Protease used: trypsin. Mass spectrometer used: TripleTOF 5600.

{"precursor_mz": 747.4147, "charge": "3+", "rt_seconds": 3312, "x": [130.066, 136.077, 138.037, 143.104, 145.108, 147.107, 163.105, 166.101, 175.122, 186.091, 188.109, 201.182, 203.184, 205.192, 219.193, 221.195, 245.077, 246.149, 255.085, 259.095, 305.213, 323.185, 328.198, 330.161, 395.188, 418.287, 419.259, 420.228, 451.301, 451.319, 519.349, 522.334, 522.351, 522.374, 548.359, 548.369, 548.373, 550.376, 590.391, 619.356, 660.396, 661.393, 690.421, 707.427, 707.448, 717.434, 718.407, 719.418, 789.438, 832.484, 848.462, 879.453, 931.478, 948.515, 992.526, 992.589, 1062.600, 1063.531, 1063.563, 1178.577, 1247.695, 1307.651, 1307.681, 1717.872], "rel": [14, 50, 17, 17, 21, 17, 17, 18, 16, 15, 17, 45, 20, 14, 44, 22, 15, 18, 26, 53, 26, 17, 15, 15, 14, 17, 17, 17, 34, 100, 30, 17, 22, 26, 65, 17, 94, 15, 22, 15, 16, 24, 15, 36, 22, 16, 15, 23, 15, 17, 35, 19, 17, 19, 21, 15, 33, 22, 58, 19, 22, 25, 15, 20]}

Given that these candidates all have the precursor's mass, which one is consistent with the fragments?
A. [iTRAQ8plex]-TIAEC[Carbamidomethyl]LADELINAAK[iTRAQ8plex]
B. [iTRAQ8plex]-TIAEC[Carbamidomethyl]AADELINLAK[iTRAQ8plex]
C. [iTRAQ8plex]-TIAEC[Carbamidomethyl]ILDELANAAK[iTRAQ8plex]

A fits best.

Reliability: 0.99
Assigned peaks: intact tag = 305.213, y1 = 451.319, b2 = 519.349, y2 = 522.351, b3 = 590.391, y4-NH3 = 690.421, y4 = 707.427, b4 = 719.418, b5 = 879.453, b6 = 992.526, b7 = 1063.563, b9 = 1307.651